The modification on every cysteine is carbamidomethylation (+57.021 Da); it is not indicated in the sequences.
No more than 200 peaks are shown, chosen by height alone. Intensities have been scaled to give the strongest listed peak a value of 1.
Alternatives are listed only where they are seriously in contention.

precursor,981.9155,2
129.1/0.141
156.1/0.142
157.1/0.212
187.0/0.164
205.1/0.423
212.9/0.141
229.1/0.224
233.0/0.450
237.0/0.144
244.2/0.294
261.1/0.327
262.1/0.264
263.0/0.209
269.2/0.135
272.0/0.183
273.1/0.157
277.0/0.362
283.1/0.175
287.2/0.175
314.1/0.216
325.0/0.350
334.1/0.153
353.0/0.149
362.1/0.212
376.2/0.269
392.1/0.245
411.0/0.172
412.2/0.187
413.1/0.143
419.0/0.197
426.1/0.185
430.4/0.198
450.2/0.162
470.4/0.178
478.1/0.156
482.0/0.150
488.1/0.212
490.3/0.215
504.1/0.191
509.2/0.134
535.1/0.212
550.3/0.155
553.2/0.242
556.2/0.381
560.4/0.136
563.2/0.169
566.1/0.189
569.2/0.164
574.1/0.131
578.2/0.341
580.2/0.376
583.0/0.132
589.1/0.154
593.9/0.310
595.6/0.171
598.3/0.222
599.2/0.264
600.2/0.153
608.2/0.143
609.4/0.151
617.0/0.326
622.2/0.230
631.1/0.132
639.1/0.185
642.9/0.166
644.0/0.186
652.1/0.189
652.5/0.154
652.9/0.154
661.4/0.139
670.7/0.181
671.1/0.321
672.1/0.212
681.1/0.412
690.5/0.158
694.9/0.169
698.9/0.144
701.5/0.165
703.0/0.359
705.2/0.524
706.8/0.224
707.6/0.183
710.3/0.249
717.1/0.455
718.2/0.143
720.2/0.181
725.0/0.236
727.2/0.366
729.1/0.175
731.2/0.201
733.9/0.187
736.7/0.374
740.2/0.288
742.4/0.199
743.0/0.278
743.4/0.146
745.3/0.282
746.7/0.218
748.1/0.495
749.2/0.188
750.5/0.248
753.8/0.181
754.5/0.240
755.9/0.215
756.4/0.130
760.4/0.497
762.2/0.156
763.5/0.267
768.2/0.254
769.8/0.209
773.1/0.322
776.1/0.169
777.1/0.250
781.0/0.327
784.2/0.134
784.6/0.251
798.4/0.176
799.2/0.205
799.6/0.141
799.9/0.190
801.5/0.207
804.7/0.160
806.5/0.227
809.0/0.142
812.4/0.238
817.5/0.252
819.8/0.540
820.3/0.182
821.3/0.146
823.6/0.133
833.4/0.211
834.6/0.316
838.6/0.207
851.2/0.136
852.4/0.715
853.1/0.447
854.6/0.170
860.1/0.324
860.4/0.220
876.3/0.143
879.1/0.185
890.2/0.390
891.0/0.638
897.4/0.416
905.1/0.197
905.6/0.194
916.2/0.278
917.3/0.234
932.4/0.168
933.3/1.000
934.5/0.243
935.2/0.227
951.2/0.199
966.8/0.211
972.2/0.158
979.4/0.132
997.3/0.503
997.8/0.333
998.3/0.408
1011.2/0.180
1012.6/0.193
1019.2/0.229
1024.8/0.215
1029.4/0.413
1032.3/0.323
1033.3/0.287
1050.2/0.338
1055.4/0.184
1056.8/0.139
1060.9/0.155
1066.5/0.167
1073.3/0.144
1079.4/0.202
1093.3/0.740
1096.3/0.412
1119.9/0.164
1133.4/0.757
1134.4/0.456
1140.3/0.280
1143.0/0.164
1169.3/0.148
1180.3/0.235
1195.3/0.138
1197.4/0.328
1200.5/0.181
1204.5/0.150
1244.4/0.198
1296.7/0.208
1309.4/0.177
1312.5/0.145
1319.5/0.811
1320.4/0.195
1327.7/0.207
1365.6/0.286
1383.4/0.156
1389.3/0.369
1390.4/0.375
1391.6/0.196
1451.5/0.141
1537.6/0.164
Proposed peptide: TMEFAGETVGQMTM[+15.9949]EER
Certainty: good, 90%
Alternative assignments: TMEFAGETVGQM[+15.9949]TMEER (speculative, 5%)
Localization is not certain.
PTMs: oxidation on M14
Molecular formula: C79H127N21O31S3
Precursor mass error: -0.2 ppm
Share of listed intensity explained: 10%
Species: Trichodesmium erythraeum
Fragment matches, taking the likeliest candidate: 205.1 a2 | 233.0 b2 | 334.1 a3 | 362.1 b3 | 509.2 b4 | 580.2 y4 or b5 | 681.1 y5 | 812.4 y6 | 997.3 y8 | 1096.3 y9 | 1133.4 b11-H2O | 1134.4 b11-H2O M+1 | 1197.4 y10 | 1383.4 y12 or b13

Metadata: Taxonomy: Trichodesmium erythraeum IMS101. Sample conditions: strain: IMS101. Enzyme: trypsin. The experiment used Orbitrap Fusion as its mass spectrometer. Fragment m/z values are accurate only to about 0.5.